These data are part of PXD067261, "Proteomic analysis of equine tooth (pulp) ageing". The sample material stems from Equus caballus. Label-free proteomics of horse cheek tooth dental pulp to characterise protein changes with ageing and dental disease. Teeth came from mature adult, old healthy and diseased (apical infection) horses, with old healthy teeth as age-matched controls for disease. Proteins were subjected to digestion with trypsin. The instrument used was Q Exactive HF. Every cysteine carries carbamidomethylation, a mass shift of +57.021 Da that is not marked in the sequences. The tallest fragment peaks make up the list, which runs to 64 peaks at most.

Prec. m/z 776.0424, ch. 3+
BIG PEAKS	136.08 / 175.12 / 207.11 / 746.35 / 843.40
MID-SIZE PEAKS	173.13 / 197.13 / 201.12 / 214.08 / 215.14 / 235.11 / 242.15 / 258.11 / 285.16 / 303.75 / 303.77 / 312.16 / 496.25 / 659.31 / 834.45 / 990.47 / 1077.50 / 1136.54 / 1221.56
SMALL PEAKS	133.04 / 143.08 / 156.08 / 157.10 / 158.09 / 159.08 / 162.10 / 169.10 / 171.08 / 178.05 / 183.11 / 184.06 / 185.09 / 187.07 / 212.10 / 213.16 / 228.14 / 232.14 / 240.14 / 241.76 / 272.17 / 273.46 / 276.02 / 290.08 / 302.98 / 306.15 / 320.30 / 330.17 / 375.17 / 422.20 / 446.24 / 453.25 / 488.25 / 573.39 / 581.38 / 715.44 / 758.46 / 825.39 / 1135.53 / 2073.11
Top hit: SFASVQGVSLESGSFPSYSAYR
Est. probability: 99%
Matched intensity: 66%
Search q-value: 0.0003
Organism: Equus caballus
Measured neutral mass: 2325.105 Da
Identified fragments: y7+ = 843.40, a2+ = 207.11, y6+ = 746.35, Y immonium = 136.08, y1+ = 175.12, b2+ = 235.11, y5+ = 659.31, internal SL-CO = 173.13, y11+ = 1221.56, y8+ = 990.47, internal SL = 201.12, y9+ = 1077.50, internal VQG = 285.16, y4+ = 496.25, internal VQ = 228.14, internal GV = 157.10, b4-H2O+ = 375.17, y15++ = 825.39, y1-NH3+ = 158.09, internal AS = 159.08, y5++ = 330.17, b3+ = 306.15, internal PS = 185.09, y7++ = 422.20, internal SL-H2O = 183.11